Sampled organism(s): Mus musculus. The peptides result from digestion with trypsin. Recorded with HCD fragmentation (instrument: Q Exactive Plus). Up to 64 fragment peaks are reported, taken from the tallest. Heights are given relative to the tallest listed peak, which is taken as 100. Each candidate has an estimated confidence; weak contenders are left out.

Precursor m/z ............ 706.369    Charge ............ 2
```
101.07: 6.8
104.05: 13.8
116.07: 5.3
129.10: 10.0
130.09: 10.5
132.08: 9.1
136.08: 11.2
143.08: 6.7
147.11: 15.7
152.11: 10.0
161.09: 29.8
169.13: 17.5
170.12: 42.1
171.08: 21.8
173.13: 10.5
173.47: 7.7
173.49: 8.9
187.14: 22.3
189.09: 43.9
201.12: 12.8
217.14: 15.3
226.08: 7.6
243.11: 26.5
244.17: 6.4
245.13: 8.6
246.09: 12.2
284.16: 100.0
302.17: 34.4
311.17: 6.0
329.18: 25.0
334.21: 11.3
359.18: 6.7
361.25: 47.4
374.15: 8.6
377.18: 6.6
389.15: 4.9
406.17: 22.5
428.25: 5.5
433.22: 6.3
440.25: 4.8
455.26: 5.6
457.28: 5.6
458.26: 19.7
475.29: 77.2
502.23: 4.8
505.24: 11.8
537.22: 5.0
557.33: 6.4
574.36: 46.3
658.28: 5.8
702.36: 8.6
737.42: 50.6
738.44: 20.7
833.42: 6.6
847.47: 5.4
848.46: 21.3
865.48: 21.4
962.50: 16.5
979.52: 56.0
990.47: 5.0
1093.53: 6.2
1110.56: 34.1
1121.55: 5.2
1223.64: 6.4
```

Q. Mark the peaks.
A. [(147.11, "y1 +K"), (361.25, "y2 +K[hydroxyisobutyryl]"), (475.29, "y3 +N"), (574.36, "y4 +V"), (737.42, "y5 +Y"), (865.48, "y6 +Q"), (979.52, "y7 +N"), (1110.56, "y8 +M"), (1223.64, "y9 +L"), (189.09, "b2 +TS"), (302.17, "b3 +L"), (433.22, "b4 +M"), (129.10, "y1-H2O"), (130.09, "y1-NH3"), (457.28, "y3-H2O"), (458.26, "y3-NH3"), (557.33, "y4-NH3"), (848.46, "y6-NH3"), (962.50, "y7-NH3"), (1093.53, "y8-NH3"), (171.08, "b2-H2O"), (284.16, "b3-H2O"), (658.28, "b6-NH3"), (161.09, "a2"), (173.13, "int SL-CO"), (201.12, "int SL"), (217.14, "int LM-CO"), (243.11, "int NQ"), (245.13, "int LM"), (246.09, "int MN"), (329.18, "int NK[hydroxyisobutyryl]"), (359.18, "int LMN"), (374.15, "int MNQ"), (377.18, "int YVN"), (406.17, "int NQY"), (428.25, "int VNK[hydroxyisobutyryl]"), (505.24, "int NQYV"), (537.22, "int MNQY"), (101.07, "immonium Q"), (104.05, "immonium M"), (136.08, "immonium Y")]

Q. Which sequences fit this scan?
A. {"TSLMNQYVNK[hydroxyisobutyryl]K": 0.90}